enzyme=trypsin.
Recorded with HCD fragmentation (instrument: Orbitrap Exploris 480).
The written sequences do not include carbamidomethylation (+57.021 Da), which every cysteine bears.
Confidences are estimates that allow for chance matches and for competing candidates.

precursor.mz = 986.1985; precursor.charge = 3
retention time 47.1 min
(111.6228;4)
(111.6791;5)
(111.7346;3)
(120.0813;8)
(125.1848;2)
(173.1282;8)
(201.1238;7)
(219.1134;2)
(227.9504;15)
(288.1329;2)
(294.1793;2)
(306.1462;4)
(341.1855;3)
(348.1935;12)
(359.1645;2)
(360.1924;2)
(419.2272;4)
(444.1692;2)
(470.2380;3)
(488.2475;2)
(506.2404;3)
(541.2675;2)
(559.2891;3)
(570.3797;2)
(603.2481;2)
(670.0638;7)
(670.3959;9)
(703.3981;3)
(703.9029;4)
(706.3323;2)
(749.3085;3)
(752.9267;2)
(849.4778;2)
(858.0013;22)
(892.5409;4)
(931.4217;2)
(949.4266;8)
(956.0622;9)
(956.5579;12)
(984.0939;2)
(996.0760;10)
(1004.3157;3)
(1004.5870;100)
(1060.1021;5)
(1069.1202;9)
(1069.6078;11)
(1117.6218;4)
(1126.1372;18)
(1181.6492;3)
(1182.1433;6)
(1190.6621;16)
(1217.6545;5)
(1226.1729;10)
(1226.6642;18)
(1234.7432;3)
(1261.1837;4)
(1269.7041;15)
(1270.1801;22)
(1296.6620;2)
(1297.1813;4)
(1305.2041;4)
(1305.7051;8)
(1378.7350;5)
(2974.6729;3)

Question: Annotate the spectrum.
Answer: F immonium (120.0813), a2 (173.1282), b2 (201.1238), int FA (219.1134), int FAS (306.1462), b3 (348.1935), b4 (419.2272), b5-H2O (488.2475), b6-H2O (559.2891), y5 (570.3797), y12^2 (703.3981), y12^2 13C (703.9029), b7 (706.3323), y13^2 (752.9267), y15-NH3^2 (849.4778), y15^2 (858.0013), y8 (892.5409), b9-H2O (931.4217), b9 (949.4266), y17^2 (956.0622), y17^2 13C (956.5579), y18-NH3^2 (996.0760), y18^2 (1004.5870), y19-H2O^2 (1060.1021), y19^2 (1069.1202), y20-NH3^2 (1117.6218), y20^2 (1126.1372), y21-H2O^2 (1181.6492), y21-NH3^2 (1182.1433), y21^2 (1190.6621), y22-NH3^2 (1217.6545), y22^2 (1226.1729), y22^2 13C (1226.6642), y10 (1234.7432), y23-NH3^2 (1261.1837), y23^2 (1269.7041), y24-NH3^2 (1296.6620), y24^2 (1305.2041), y24^2 13C (1305.7051), y25^2 (1378.7350)

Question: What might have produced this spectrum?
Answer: SIFASAENEPPVPLVGNWRPPQPLKGR (0.99)